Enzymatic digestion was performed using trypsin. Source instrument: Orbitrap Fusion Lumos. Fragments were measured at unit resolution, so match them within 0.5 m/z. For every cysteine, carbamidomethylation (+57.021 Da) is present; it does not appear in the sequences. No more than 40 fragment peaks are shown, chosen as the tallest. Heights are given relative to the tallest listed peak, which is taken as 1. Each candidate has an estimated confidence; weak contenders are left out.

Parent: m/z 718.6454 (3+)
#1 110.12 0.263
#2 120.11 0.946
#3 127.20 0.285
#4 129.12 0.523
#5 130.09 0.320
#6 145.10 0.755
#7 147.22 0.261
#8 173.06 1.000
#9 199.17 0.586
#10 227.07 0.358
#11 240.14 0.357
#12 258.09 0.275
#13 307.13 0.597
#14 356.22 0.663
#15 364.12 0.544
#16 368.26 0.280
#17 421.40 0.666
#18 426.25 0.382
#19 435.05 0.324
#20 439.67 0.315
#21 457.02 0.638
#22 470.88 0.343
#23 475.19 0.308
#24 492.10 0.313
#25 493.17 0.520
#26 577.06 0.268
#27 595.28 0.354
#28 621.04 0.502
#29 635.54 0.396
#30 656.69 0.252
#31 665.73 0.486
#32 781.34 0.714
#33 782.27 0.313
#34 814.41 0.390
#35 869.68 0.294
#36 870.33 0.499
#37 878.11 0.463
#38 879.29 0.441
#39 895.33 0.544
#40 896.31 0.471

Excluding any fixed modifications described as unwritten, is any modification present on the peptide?
No reportable modification.

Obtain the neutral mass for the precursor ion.
2152.914 Da, calculated as (m/z − 1.00728) × 3.

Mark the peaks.
173.06: b2
120.11: imm(F)
145.10: a2
781.34: y6
307.13: y2
364.12: y3
895.33: y7
129.12: y1-H2O
492.10: y4
782.27: y6 isotope
869.68: y15-H2O++ or y15-NH3++
147.22: y1

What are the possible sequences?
{"ATPEEKEQGAAFNCEQGCK": 0.99}

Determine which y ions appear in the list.
y1, y2, y3, y4, y6 and y7.

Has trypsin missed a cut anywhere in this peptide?
The chain stayed uncut after K6, which makes 1.

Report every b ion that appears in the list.
b2.

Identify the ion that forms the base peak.
The ion at m/z 173.06 is b2, corresponding to the first 2 residues (AT), charge 1+.